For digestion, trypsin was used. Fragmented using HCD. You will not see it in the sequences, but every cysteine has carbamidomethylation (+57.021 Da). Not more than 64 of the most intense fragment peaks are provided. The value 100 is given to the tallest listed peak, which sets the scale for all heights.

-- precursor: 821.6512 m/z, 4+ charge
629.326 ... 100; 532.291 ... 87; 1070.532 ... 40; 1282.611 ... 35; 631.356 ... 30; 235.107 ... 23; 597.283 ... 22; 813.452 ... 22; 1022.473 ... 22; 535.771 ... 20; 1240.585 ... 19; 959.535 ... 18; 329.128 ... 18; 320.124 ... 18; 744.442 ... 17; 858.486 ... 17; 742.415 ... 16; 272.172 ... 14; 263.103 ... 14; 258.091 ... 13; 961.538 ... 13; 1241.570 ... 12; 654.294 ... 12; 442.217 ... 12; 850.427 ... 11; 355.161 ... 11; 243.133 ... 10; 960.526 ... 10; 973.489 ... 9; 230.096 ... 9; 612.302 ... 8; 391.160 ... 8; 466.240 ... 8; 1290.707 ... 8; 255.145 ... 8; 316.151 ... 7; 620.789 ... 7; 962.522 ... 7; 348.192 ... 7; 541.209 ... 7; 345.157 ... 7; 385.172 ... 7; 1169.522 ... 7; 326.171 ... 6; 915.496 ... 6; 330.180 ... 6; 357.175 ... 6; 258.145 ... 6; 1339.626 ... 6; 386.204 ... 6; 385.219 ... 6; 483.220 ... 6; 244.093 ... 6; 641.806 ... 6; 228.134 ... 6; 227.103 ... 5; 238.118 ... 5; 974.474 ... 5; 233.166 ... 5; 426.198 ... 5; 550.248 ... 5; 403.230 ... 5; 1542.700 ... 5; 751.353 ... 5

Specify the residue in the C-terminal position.
K, that is, lysine.

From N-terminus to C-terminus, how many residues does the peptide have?
Peptide length = 30 residues.

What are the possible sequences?
1) SQIHMPGVGDFAVSDISFLPDPCALPEQQK - 0.99

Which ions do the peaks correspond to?
227.103,PE internal
230.096,PC-CO internal
235.107,SF internal
258.091,PC internal
258.145,y2-NH3
263.103,DF internal
316.151,SDI internal
320.124,GDF internal
326.171,LPD internal
329.128,PCA internal
330.180,ISF-H2O internal
345.157,CAL internal
348.192,ISF internal
355.161,PEQ internal
385.219,y3-H2O
386.204,y3-NH3
391.160,GDFA internal
403.230,y3
426.198,PGVGD internal
466.240,b4
483.220,PEQQ internal
535.771,y9 2+
541.209,PDPCA internal
597.283,b5
612.302,y5-NH3
620.789,b12 2+
629.326,y5
641.806,y11 2+
654.294,PDPCAL internal
742.415,y6
751.353,b7
813.452,y7
850.427,b8
973.489,y8
1022.473,b10
1070.532,y9
1169.522,b11
1240.585,b12
1282.611,y11
1339.626,b13

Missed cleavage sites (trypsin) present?
No.